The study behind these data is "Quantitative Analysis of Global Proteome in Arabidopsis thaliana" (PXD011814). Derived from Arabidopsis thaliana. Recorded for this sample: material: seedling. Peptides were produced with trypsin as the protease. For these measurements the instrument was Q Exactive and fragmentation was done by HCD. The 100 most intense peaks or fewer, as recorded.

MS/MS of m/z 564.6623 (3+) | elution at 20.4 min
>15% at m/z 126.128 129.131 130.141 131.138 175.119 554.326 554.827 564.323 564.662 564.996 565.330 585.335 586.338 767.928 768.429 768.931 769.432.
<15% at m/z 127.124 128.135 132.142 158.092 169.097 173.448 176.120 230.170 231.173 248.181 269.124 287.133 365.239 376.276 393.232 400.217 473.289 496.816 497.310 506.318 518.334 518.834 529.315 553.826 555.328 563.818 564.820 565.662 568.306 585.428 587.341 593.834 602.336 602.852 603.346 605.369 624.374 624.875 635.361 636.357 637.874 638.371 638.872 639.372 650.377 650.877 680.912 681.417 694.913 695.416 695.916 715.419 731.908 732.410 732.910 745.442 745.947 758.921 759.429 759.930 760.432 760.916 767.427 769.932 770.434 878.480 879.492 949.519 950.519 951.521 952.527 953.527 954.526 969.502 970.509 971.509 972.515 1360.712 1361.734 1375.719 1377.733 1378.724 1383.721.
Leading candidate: (+229.16)-YIEK(+229.16)DPALER (0.99)
Formula: C71[13C]8H128N16[15N]2O22; Theoretical neutral mass: 1690.9660 Da; Mass error: -0.5 ppm; Intensity explained: 73%; Bonds covered: 9 of 9; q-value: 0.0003; Order taken from the database: none
Fragment matches:
564.996 precursor+++ 13C
564.662 precursor+++
554.326 b5++
585.335 y5
565.330 precursor+++ 13C2
554.827 b5++ 13C
131.138 tag reporter
586.338 y5 13C
129.131 tag reporter
175.119 y1
130.141 tag reporter
126.128 tag reporter
638.371 b7++
128.135 tag reporter
555.328 b5++ 13C2
127.124 tag reporter
230.170 intact tag
638.872 b7++ 13C
759.429 b9++
759.930 b9++ 13C
694.913 b8++
695.416 b8++ 13C
393.232 b1
760.432 b9++ 13C2
650.377 y9++
565.662 precursor+++ 13C3
587.341 y5 13C2
506.318 b2
568.306 y5-NH3
635.361 b3
639.372 b7++ 13C2
602.852 b6++
715.419 IEK(+229.16)D internal
695.916 b8++ 13C2
365.239 a1
650.877 y9++ 13C
158.092 y1-NH3
400.217 y3-NH3
287.133 y2-NH3
169.097 PA internal
473.289 K(+229.16)D internal
593.834 y8++
602.336 EK(+229.16)D internal
231.173 intact tag 13C
529.315 y7++
132.142 tag reporter 13C
496.816 b4++
176.120 y1 13C